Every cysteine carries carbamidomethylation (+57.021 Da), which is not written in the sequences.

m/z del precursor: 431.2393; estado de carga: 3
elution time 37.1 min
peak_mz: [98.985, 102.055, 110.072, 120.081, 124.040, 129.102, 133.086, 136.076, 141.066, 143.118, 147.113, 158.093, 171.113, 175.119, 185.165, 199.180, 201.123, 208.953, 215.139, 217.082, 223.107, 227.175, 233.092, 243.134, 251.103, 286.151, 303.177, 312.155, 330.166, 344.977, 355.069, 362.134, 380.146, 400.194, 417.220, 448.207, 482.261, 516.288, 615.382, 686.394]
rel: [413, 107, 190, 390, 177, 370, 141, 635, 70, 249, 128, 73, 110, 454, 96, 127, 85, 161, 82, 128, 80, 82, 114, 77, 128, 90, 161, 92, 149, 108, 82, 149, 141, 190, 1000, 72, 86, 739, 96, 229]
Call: YSELLGLVNQR
Conf.: near certain, 99%
Competing matches: n/a
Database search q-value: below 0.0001 | Protein match: Cell division protein FtsA (ftsA, B6ELH2) | Location: 301-311
Annotated peaks:
ion	m/z
y1 +R	175.119
y2 +Q	303.177
y3 +N	417.220
y4 +V	516.288
y6 +GL	686.394
b2 +YS	251.103
b3 +E	380.146
y1-NH3	158.093
y2-NH3	286.151
y3-NH3	400.194
b2-H2O	233.092
b3-H2O	362.134
a2	223.107
int. LG-CO	143.118
int. LG	171.113
int. LL-CO	199.180
int. EL-CO	215.139
int. SE	217.082
int. LL	227.175
int. EL	243.134
int. SEL-H2O	312.155
int. SEL	330.166
E immonium	102.055
Y immonium	136.076

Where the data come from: The sample comes from Aliivibrio salmonicida LFI1238. Experimental condition: strain: LFI1238; medium: minimal medium with 1% beta-chitin as sole carbon source; time: mid-exponential phase. The protease here was trypsin. The peptide ions were fragmented by HCD; the mass spectrometer was Q Exactive.